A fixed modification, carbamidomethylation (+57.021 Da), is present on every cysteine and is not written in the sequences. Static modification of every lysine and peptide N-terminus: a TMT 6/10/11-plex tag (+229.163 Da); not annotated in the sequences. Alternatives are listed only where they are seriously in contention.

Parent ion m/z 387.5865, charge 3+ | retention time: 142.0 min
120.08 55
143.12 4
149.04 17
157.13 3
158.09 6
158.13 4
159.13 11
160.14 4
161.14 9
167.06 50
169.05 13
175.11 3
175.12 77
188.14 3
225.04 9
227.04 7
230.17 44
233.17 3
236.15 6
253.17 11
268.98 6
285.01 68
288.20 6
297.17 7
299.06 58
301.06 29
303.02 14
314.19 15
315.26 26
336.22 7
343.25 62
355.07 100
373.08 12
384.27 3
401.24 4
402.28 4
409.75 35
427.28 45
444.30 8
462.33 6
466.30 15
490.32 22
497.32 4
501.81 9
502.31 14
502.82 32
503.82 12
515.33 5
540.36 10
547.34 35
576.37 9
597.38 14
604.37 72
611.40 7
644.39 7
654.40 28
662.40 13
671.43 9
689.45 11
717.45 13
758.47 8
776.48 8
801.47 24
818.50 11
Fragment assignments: 175.12 is y1 +R; 444.30 is y3 +LR; 671.43 is y6 +GGL; 336.22 is y6^2; 818.50 is y7 +F; 409.75 is y7^2; 343.25 is b1 +L; 490.32 is b2 +F; 547.34 is b3 +G; 604.37 is b4 +G; 717.45 is b5 +L; 158.09 is y1-NH3; 314.19 is y2-NH3; 427.28 is y3-NH3; 540.36 is y4-NH3; 597.38 is y5-NH3; 654.40 is y6-NH3; 801.47 is y7-NH3; 401.24 is y7-NH3^2; 315.26 is a1; 462.33 is a2; 576.37 is a4; 689.45 is a5; 120.08 is Imm-F; 230.17 is whole tag
Leading candidate: LFGGLLRR, probability 0.99
Share of listed intensity explained: 52%; Taxon: Homo sapiens; Precursor neutral mass: 1159.738 Da; Residues the ladder does not order: L6-R7

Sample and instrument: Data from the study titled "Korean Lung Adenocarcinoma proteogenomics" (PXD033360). The sample comes from Homo sapiens. Experimental condition: material: lung tissue; clinical group: never-smoker lung adenocarcinoma without EGFR or ALK alteration; extract: tryptic peptides, high-pH reversed-phase fraction, global proteome; fraction: 8. Digestion protease: trypsin. Instrument: Q Exactive (fragmentation by HCD).